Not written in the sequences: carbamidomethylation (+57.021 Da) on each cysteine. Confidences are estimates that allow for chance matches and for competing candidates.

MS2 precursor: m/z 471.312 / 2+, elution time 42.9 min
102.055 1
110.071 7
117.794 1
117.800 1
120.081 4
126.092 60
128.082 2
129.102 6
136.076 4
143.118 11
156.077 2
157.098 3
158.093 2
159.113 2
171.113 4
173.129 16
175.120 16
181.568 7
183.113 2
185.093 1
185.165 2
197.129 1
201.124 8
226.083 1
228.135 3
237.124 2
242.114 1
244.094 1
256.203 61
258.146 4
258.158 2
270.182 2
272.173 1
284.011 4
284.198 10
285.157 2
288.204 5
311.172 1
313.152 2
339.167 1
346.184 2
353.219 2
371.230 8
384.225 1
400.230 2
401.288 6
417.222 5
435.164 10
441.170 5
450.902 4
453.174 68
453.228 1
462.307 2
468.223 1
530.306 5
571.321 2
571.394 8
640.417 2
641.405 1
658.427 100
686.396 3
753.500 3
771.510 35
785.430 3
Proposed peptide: K[Acetyl]LSK[Acetyl]ILR
Confidence in the match: 0.90
Competing matches: n/a
Modified residues: acetylation on K1 and acetylation on K4
Chemical formula: C43H80N12O11
Monoisotopic mass: 940.6070 Da
Explained intensity: 66%
Backbone bonds with an ion: 6 of 6
Order taken from the database: none
Ions assigned:
175.120 y1
288.204 y2
401.288 y3
571.394 y4
658.427 y5
771.510 y6
284.198 b2
371.230 b3
158.093 y1-NH3
640.417 y5-H2O
641.405 y5-NH3
753.500 y6-H2O
353.219 b3-H2O
143.118 a1
256.203 a2
462.307 precursor-H2O^2
173.129 int(LS-CO)
183.113 int(LS-H2O)
201.124 int(LS)
258.146 int(SK[Acetyl])
126.092 Imm-K(ac)-NH3

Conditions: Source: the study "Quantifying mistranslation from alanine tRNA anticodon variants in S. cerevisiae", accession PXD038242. Derived from Saccharomyces cerevisiae. Digestion of the proteins employed trypsin. Spectra were acquired by HCD fragmentation; the instrument was Orbitrap Eclipse.